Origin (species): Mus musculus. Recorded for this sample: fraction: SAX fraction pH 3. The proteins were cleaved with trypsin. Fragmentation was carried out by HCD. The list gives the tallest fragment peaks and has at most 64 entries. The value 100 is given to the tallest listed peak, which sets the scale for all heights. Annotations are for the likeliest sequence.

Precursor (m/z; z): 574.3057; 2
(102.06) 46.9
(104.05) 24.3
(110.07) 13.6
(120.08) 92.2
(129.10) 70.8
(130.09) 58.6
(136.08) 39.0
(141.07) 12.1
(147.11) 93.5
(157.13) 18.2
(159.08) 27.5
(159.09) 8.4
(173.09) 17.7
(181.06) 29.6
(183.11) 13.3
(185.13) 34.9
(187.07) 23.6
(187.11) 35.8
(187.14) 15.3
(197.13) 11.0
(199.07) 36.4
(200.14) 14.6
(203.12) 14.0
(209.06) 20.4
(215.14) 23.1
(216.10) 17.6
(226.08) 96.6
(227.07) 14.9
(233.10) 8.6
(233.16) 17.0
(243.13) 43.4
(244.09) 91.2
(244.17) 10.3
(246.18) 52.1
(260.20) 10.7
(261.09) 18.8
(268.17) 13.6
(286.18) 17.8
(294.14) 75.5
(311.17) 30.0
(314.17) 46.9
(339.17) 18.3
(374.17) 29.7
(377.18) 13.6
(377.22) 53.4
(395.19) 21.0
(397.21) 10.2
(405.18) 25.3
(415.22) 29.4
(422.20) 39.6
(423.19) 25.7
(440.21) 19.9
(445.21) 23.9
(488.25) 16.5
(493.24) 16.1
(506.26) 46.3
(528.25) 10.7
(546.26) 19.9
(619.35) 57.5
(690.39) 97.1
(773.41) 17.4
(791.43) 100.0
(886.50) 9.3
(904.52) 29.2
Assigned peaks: 147.11 is y1, 246.18 is y2, 377.22 is y3, 506.26 is y4, 619.35 is y5, 690.39 is y6, 791.43 is y7, 904.52 is y8, 244.09 is b2, 129.10 is y1-H2O, 130.09 is y1-NH3, 488.25 is y4-H2O, 886.50 is y8-H2O, 226.08 is b2-H2O, 227.07 is b2-NH3, 339.17 is b3-H2O, 440.21 is b4-H2O, 102.06 is a1, 216.10 is a2, 157.13 is int AL-CO, 173.09 is int TA, 185.13 is int AL, 187.14 is int LT-CO, 197.13 is int LT-H2O, 215.14 is int LT, 233.10 is int EM-CO, 243.13 is int LE, 261.09 is int EM, 268.17 is int LTA-H2O, 286.18 is int LTA, 314.17 is int ALE, 374.17 is int LEM, 415.22 is int TALE, 445.21 is int ALEM, 104.05 is immonium M
Proposed peptide: ENLTALEMVK
Certainty: firm
Molecular formula: C49H86N12O17S
Theoretical neutral mass: 1146.5955 Da
Cleavages seen: 8 of 9
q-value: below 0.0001
Source protein: Caspase-1 (Casp1, P29452)
Residues: 203-212
Organism: Mus musculus
Precursor neutral mass: 1146.597 Da
Order not fixed by the main ion series: E1-N2